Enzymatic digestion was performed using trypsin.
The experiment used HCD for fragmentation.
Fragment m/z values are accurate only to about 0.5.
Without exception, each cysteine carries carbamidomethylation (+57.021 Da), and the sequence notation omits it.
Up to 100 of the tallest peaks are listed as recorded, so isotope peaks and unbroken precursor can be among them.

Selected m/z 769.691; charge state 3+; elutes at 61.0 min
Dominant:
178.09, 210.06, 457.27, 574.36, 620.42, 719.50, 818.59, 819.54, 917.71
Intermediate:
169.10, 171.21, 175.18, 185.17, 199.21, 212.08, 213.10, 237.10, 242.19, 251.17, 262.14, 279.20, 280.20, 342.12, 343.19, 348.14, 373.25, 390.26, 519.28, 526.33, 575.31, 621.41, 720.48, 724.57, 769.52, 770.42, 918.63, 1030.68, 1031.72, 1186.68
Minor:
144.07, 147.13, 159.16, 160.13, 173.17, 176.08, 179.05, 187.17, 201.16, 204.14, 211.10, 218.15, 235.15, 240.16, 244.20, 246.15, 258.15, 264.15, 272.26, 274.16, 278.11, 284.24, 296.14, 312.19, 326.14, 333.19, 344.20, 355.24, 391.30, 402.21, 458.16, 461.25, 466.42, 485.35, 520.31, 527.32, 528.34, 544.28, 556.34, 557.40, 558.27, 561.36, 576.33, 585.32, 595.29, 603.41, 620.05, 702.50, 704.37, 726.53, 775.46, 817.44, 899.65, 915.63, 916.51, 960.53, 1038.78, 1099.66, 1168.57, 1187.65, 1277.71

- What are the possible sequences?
  #1 LQTCAPDEDSCIVVVTETNR: confident, 99%

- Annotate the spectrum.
  - 175.18: y1+ +R
- 390.26: y3+ +TN
- 519.28: y4+ +E
- 620.42: y5+ +T
- 719.50: y6+ +V
- 818.59: y7+ +V
- 917.71: y8+ +V
- 1030.68: y9+ +I
- 1277.71: y11+ +SC
- 242.19: b2+ +LQ
- 574.36: b5+ +TCA
- 272.26: y2-NH3+
- 373.25: y3-NH3+
- 603.41: y5-NH3+
- 899.65: y8-H2O+
- 485.35: b4-H2O+
- 556.34: b5-H2O+
- 520.31: y4+ 13C
- 575.31: b5+ 13C
- 621.41: y5+ 13C
- 720.48: y6+ 13C
- 819.54: y7+ 13C
- 918.63: y8+ 13C
- 1031.72: y9+ 13C

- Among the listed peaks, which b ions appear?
  b2 and b5.